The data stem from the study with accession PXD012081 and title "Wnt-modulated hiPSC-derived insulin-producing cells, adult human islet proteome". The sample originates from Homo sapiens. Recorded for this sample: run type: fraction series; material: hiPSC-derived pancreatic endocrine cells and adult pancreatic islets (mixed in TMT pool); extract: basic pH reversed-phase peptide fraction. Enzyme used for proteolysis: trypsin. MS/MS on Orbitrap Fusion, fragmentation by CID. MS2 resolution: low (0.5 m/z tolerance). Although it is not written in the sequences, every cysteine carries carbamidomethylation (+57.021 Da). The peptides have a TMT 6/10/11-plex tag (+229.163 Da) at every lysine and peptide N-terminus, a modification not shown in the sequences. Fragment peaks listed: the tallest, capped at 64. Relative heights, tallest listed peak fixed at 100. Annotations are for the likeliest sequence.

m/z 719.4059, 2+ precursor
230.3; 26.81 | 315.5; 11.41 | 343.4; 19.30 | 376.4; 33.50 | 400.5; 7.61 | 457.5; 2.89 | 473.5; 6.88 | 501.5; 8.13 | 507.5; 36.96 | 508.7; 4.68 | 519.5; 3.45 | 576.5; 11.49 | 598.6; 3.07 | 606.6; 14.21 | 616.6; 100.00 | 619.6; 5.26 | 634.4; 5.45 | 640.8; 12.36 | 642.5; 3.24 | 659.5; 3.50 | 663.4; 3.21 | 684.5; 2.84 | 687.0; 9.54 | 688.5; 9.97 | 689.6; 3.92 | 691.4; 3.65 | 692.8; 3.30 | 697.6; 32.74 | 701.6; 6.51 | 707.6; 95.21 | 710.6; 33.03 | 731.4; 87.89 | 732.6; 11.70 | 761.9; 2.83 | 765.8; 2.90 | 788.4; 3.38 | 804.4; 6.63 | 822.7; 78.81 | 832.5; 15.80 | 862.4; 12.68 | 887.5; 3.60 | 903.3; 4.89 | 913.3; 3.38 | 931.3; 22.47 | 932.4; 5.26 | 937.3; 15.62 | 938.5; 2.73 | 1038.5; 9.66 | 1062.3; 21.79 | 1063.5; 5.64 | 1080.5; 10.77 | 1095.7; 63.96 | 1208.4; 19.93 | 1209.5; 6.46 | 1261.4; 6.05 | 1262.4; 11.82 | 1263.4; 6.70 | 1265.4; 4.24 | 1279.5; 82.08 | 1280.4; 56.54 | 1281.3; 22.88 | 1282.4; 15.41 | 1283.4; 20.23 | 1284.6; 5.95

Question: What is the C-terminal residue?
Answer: It is lysine (K).

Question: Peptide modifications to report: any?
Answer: The answer is no.

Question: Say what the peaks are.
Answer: 376.4: y1 +K, 507.5: y2 +M, 606.6: y3 +V, 707.6: y4 +T, 822.7: y5 +D, 937.3: y6 +D, 1038.5: y7 +T, 1095.7: y8 +G, 343.4: b1 +L, 400.5: b2 +G, 501.5: b3 +T, 616.6: b4 +D, 731.4: b5 +D, 832.5: b6 +T, 598.6: b4-H2O, 315.5: a1, 473.5: a3, 710.6: precursor-H2O^2+, 508.7: y2 isotope, 732.6: b5 isotope, 938.5: y6 isotope

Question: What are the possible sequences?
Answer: LGTDDTVMK (99%)

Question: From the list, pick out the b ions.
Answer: b1, b2, b3, b4, b5 and b6.

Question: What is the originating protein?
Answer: Secretagogin (SCGN, O76038), residues 48 to 56.